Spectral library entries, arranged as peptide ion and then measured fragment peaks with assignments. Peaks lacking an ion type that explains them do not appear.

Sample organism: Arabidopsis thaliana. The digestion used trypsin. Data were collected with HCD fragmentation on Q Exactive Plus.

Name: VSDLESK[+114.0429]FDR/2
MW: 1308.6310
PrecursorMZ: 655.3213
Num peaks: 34
120.081 124 imm. F
159.113 309 a2
169.097 72 b2-H2O
175.119 471 y1
187.108 358 b2
201.123 239 int. DL-CO
203.066 56 int. SD
215.139 257 int. LE-CO
229.118 103 int. DL
243.134 92 int. LE
284.124 318 b3-H2O
290.146 155 y2
302.134 636 b3
316.150 123 int. SDL
358.162 46 int. DLE
387.222 128 a4
415.217 86 b4
437.214 215 y3
439.214 97 y6-H2O++
445.193 142 int. SDLE
504.761 164 y7++
544.259 62 b5
553.267 64 y8-H2O++
562.272 160 y8++
596.782 82 y9-H2O++
605.786 306 y9++
646.317 111 p-H2O++
679.354 161 y4
766.383 999 y5
877.421 112 y6-H2O
895.425 970 y6
1008.510 359 y7
1123.538 485 y8
1210.568 369 y9
Estimated confidence: high

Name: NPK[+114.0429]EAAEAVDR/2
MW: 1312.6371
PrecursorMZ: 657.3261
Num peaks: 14
175.119 134 y1
184.106 62 a2
437.213 96 b3-NH3
454.240 118 b3
460.251 118 y4
551.778 116 y9++
552.278 129 y9++ isotope
566.258 60 b4-NH3
589.293 133 y5
600.303 999 y10++
648.321 216 p-H2O++
660.330 135 y6
731.370 448 y7
860.405 469 y8
Estimated confidence: high

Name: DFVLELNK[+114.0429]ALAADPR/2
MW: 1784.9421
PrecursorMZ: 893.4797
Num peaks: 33
120.080 94 imm. F
175.118 65 y1
185.164 21 int. VL-CO
213.159 32 int. VL
215.138 31 int. LE-CO
235.106 45 a2
243.133 27 int. LE
255.145 15 y2-NH3
263.101 148 b2
272.170 999 y2
362.169 159 b3
387.197 30 y3
458.235 38 y4
470.267 18 int. LNK[+114.0429]
475.252 51 b4
529.270 90 y5
541.307 27 int. LNK[+114.0429]A
576.297 17 a5
604.296 72 b5
642.356 66 y6
712.894 25 y12++
713.391 104 y7
717.381 40 b6
955.537 37 y8
1069.572 102 y9
1073.565 25 b8
1144.589 18 b9
1182.648 84 y10
1257.692 30 b10
1311.693 83 y11
1328.725 22 b11
1424.788 43 y12
1514.776 47 b13
Estimated confidence: high

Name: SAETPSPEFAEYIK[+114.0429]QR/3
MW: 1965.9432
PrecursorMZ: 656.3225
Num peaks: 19
101.071 152 imm. Q
102.055 189 imm. E
120.081 509 imm. F
131.081 237 a2
136.075 999 imm. Y
159.076 254 b2
175.119 207 y1
288.118 92 b3
545.311 145 y3
658.394 100 y4
697.850 210 y10++
741.358 76 y11++
789.898 108 y12++
790.394 197 y12++ isotope
821.453 132 y5
840.414 111 y13++
950.504 177 y6
1021.543 94 y7
1168.602 93 y8
Estimated confidence: high

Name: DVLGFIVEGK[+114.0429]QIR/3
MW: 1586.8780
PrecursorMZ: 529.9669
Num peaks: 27
101.071 47 imm. Q
102.055 31 imm. E
120.081 999 imm. F
143.117 103 int. LG-CO
171.112 47 int. LG
175.119 181 y1
177.102 46 int. GF-CO
185.164 91 int. VL-CO
187.107 750 a2
201.123 102 int. VE-CO
205.096 56 int. GF
213.159 56 int. VL
215.102 208 b2
229.117 42 int. VE
233.164 98 int. FI-CO
261.157 65 int. FI
288.201 69 y2
318.180 224 int. LGF
413.727 32 y6-H2O++
416.257 36 y3
472.267 49 y7++
630.857 29 y10++
631.362 41 y10++ isotope
715.417 199 y5
844.458 301 y6
943.529 300 y7
1056.606 41 y8
Estimated confidence: high